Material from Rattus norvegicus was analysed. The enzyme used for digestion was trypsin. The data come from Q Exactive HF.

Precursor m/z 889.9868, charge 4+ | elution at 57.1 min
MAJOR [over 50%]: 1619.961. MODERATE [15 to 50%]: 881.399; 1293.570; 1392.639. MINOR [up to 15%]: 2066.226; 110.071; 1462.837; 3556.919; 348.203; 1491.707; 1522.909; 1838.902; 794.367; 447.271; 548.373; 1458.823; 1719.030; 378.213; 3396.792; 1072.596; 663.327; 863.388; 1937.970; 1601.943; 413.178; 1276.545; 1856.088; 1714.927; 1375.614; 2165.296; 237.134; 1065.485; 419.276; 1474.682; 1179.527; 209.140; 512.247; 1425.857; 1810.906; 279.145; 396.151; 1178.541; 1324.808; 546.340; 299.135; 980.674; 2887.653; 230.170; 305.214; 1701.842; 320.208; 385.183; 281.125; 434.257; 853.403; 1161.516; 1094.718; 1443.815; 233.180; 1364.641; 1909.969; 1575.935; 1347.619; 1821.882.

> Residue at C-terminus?
Residue: lysine (K).

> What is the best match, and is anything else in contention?
(tmtpro)-ENDMSPSNNVVPIHVPPTTENK(tmtpro)PK(tmtpro), probability 99%

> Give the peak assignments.
548.373: y2, 980.674: y3, 1094.718: y4, 1324.808: y6, 1425.857: y7, 1522.909: y8, 1619.961: y9, 1719.030: y10, 1856.088: y11, 2066.226: y13, 2165.296: y14, 434.257: b1, 663.327: b3, 794.367: b4, 881.399: b5, 1065.485: b7, 1179.527: b8, 1293.570: b9, 1392.639: b10, 1491.707: b11, 1701.842: b13, 1838.902: b14, 1937.970: b15, 1601.943: y9-H2O, 863.388: b5-H2O, 1161.516: b8-H2O, 1276.545: b9-NH3, 1375.614: b10-NH3, 1474.682: b11-NH3, 1821.882: b14-NH3, 853.403: a5, 1364.641: a10, 1810.906: a14, 1909.969: a15, 3556.919: precursor, 209.140: internal-HV-CO, 237.134: internal-HV, 281.125: internal-PSN-H2O, 299.135: internal-PSN, 348.203: internal-PIH, 413.178: internal-PSNN, 447.271: internal-VPIH, 512.247: internal-PSNNV, 110.071: imm. H, 305.214: cleaved tag